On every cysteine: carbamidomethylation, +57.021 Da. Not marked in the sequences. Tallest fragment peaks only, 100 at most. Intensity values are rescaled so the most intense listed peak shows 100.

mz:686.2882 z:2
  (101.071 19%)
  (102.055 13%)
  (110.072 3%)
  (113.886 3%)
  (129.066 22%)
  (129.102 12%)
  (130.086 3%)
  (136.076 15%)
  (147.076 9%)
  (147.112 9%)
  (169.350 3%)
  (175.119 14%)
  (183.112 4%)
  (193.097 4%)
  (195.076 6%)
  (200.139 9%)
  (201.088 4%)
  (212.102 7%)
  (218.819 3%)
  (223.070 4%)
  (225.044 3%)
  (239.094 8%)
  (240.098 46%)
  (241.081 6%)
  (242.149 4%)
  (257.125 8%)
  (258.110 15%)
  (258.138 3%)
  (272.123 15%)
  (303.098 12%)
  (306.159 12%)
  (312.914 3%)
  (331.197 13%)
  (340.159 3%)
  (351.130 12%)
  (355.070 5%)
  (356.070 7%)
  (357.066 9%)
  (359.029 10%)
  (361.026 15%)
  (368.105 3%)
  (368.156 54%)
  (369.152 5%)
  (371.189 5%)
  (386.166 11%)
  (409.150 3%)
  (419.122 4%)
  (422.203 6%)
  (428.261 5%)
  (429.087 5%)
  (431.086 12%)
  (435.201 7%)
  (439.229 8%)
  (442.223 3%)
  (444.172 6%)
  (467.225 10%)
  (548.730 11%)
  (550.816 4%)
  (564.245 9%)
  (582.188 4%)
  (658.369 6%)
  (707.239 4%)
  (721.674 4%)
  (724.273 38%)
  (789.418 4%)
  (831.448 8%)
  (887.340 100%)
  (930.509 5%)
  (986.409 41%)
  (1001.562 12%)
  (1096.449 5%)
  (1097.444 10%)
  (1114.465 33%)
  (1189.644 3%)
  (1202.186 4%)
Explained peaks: 101.071 (immonium Q); 102.055 (a1); 136.076 (immonium Y); 175.119 (y1); 240.098 (b2-H2O); 241.081 (b2-NH3); 257.125 (int QQ); 258.110 (b2); 306.159 (y2); 368.156 (b3-H2O); 386.166 (b3); 419.122 (int CEE); 435.201 (y3); 444.172 (y6^2); 467.225 (b4-H2O); 548.730 (y8-H2O^2); 564.245 (y4); 582.188 (int YCEE); 707.239 (y5-NH3); 724.273 (y5); 887.340 (y6); 986.409 (y7); 1096.449 (y8-H2O); 1097.444 (y8-NH3); 1114.465 (y8)
Peptide candidates:
1. EQQVYCEEMR, probability 99%
Monoisotopic mass: 1370.5595 Da; Intensity explained: 60%; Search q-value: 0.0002; Protein match: Mitofusin-2 (MFN2, O95140); Taxon: Homo sapiens; Measured neutral mass: 1370.562 Da

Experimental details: Origin (species): Homo sapiens. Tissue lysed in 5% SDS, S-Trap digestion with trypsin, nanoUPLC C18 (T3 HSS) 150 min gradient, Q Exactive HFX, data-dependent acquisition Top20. The peptides come from proteins digested with trypsin. Precursors were fragmented using HCD.